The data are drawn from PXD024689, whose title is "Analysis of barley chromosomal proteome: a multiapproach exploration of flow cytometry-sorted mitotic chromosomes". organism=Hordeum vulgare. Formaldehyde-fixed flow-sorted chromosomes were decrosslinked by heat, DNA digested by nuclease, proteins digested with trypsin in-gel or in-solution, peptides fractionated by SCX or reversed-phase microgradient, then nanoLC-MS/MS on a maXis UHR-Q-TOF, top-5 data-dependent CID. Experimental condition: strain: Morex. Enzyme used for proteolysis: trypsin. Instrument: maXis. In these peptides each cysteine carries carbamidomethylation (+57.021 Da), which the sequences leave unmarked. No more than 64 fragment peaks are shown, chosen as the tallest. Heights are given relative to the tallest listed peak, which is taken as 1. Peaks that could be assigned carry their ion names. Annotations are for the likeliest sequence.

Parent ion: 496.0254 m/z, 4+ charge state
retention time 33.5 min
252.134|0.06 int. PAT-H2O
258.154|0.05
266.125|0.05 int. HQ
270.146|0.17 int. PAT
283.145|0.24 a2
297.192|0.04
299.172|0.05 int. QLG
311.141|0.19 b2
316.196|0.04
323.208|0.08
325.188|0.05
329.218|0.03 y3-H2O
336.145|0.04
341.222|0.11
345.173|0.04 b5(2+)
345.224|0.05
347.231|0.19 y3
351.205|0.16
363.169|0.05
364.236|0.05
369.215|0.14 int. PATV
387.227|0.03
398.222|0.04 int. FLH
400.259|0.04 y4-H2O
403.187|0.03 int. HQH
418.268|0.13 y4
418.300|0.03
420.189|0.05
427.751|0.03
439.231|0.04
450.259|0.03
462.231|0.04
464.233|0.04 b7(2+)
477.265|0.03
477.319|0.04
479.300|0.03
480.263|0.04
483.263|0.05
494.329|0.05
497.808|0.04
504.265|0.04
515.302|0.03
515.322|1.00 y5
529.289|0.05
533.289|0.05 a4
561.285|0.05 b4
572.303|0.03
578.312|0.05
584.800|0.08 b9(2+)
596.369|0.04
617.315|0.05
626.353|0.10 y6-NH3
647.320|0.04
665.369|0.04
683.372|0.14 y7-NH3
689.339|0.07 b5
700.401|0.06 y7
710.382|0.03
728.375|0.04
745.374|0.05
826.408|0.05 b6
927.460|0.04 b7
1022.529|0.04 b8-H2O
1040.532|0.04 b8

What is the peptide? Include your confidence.
1) YFLHQHTIQLGQPATVK: confident, 99%

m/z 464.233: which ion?
It is b7(2+) at m/z 464.233: the first 7 residues (YFLHQHT), charge 2+.

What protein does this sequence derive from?
Proteasome subunit beta (LOC123413517, F2DNE5), residues 86 to 102 (other genes whose proteins hold it: 1).

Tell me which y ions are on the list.
y3, y4, y5 and y7.